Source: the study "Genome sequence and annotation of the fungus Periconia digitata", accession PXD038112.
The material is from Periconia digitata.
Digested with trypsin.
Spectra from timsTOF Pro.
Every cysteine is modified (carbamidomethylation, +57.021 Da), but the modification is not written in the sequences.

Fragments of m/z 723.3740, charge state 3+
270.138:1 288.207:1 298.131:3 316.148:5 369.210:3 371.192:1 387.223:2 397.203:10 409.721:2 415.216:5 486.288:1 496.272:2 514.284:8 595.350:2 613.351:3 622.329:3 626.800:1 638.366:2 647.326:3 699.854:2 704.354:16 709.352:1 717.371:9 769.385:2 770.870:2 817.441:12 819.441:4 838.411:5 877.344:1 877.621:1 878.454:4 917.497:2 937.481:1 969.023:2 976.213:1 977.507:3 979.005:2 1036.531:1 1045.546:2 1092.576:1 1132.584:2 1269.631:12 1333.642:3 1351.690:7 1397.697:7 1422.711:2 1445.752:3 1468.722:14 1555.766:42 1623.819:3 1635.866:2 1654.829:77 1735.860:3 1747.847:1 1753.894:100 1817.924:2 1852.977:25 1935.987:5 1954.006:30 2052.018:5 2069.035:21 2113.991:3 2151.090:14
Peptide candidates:
1. VDTVVVSAQHSEVIGTEELR - 99%
Modifications: none | Molecular formula: C92H154N26O34 | Calculated mass: 2167.1121 Da | Bond coverage: 16 of 19 | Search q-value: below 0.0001 | Protein match: S-adenosylmethionine synthase (PDIGIT_LOCUS8269, A0A9W4UFV8) | Position in protein: 196-215 | Order not fixed by the main ion series: T16-E18, L19-R20
Marked peaks:
y16	1753.894
y15	1654.829
y14	1555.766
y18	1954.006
y17	1852.977
y19	2069.035
y6	704.354
y13	1468.722
y11	1269.631
y7	817.441
b4-H2O	397.203
prec-H2O+++	717.371
b5	514.284
b13	1351.690
y12	1397.697
b4	415.216
y18-H2O	1935.987
b3	316.148
y19-NH3	2052.018
b13-H2O	1333.642
y5	647.326
b6	613.351
y18++	977.507
y16-H2O	1735.860
y10	1132.584
b6-H2O	595.350
b5-H2O	496.272
a4	387.223
y9	1045.546
y14-H2O++	769.385
b10	1036.531
a5	486.288
b12++	626.800
y2	288.207